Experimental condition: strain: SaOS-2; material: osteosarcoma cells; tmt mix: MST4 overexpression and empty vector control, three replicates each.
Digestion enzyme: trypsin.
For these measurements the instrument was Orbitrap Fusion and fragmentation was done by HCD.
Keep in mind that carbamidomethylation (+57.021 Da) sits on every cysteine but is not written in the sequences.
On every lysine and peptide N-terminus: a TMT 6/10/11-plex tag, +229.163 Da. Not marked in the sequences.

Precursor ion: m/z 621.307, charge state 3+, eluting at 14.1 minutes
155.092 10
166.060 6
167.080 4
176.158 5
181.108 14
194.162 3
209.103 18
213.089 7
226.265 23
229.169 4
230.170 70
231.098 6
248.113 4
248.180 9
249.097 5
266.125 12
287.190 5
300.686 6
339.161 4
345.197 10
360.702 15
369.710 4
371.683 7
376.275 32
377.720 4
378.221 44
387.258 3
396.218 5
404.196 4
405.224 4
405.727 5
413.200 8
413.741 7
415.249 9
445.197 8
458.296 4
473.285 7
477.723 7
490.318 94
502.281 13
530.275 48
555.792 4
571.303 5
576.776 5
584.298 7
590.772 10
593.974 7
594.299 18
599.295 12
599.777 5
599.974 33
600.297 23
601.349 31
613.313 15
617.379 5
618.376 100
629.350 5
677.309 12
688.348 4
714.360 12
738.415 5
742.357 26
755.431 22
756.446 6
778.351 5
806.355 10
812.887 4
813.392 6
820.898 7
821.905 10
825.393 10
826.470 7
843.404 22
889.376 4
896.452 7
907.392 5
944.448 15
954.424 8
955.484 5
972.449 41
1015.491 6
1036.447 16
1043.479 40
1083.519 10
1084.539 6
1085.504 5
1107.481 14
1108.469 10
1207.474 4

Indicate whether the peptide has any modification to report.
Yes. The peptide carries the following: oxidation on M4.

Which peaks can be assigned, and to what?
181.108 is int(AH-CO), 209.103 is int(AH), 213.089 is int(ET-H2O), 230.170 is whole tag, 231.098 is int(ET), 266.125 is int(HQ), 287.190 is b1, 369.710 is y4-NH3^2+, 376.275 is y1, 378.221 is y4^2+, 387.258 is a2, 405.224 is y5-NH3^2+, 413.741 is y5^2+, 415.249 is b2, 473.285 is y2-NH3, 490.318 is y2, 502.281 is a3, 530.275 is b3, 584.298 is y8-H2O^2+, 599.974 is precursor-CH4SO^3+, 601.349 is y3-NH3, 613.313 is b4-CH4SO, 618.376 is y3, 677.309 is b4, 738.415 is y4-NH3, 742.357 is b5-CH4SO, 755.431 is y4, 806.355 is b5, 826.470 is y5, 843.404 is b6-CH4SO, 889.376 is b6-H2O, 907.392 is b6, 972.449 is b7-CH4SO, 1036.447 is b7, 1043.479 is b8-CH4SO, 1107.481 is b8

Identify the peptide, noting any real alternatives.
GQDM(+15.99)ETEAHQNK
Confidence: confident, 99%

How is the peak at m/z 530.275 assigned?
Identity of m/z 530.275: b3 - the first 3 residues (GQD), charge 1+.

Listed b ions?
b1, b2, b3, b4, b5, b6, b7 and b8.

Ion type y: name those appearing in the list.
y1, y2, y3, y4 and y5.

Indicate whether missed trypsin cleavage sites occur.
Zero missed sites.